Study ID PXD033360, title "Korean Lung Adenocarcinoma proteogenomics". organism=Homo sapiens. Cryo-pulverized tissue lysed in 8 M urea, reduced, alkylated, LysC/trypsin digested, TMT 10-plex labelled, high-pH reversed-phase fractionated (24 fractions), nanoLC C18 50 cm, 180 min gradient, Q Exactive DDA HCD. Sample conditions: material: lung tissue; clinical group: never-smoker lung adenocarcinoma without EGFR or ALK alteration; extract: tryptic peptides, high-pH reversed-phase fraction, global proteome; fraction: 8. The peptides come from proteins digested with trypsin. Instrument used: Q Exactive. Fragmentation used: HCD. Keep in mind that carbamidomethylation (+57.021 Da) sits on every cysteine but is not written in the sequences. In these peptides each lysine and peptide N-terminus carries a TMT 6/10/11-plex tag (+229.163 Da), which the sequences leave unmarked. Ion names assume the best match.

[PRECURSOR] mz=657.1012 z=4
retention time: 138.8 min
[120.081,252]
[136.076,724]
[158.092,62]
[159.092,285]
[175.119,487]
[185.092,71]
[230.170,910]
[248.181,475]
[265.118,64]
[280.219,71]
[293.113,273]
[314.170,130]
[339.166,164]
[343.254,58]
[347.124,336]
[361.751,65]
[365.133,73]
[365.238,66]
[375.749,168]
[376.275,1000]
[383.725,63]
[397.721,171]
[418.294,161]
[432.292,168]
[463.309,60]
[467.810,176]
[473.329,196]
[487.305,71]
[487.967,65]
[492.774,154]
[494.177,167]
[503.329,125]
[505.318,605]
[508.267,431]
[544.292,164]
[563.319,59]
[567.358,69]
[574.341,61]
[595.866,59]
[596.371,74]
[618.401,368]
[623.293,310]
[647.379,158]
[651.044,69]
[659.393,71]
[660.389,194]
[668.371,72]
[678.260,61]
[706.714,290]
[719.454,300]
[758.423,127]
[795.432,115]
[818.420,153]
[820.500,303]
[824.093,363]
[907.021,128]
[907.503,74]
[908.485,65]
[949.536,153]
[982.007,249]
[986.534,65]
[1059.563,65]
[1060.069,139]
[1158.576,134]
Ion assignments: Imm-F (120.081), Imm-Y (136.076), y1-NH3 (158.092), Imm-W (159.092), y1 (175.119), cleaved tag (230.170), b2++ (375.749), b3++ (432.292), b4++ (467.810), b5++ (503.329), y3 (508.267), b11+++ (563.319), b6++ (567.358), b7++ (595.866), b7++ iso1 (596.371), y4 (623.293), b14+++ (668.371), b15+++ (706.714), b15++ (1059.563), b15++ iso1 (1060.069)
Match: KYIAAQGPRDETVDDFWR
Reliability: very high
Not ruled out: none found
Modifications: only the fixed ones; Molecular formula: C113[13C]8H183N29[15N]2O34; Mass error: +0.2 ppm; Explained intensity: 38%; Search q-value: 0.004; From protein: Receptor-type tyrosine-protein phosphatase C (PTPRC, P08575)